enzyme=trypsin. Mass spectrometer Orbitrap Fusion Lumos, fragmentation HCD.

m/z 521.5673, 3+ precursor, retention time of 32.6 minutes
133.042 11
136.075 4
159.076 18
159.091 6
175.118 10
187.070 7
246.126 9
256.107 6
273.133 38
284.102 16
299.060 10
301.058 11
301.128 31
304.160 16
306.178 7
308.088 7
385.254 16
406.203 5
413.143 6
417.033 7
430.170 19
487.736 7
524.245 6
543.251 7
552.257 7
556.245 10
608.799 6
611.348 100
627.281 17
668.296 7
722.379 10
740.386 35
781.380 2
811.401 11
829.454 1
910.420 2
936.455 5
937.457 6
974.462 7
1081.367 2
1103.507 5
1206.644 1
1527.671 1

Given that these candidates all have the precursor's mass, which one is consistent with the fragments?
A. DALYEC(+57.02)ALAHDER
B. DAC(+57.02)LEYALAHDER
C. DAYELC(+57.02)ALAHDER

Chosen: B (DAC(+57.02)LEYALAHDER). Count the b and y ions that match: 7 for A, 12 for B and 7 for C.

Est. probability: 0.99
Interpreted peaks: 175.118 (y1), 304.160 (y2), 556.245 (y4), 627.281 (y5), 811.401 (y7), 406.203 (y7^2+), 974.462 (y8), 487.736 (y8^2+), 1103.507 (y9), 552.257 (y9^2+), 608.799 (y10^2+), 187.070 (b2), 543.251 (y9-H2O^2+), 159.076 (a2), 133.042 (C(cam) immonium), 136.075 (Y immonium)
Likely interfering peptide: NWEPEPLR (2+, m/z 520.76): 301.128 (b2), 385.254 (y3), 430.170 (b3), 611.348 (y5), 740.386 (y6)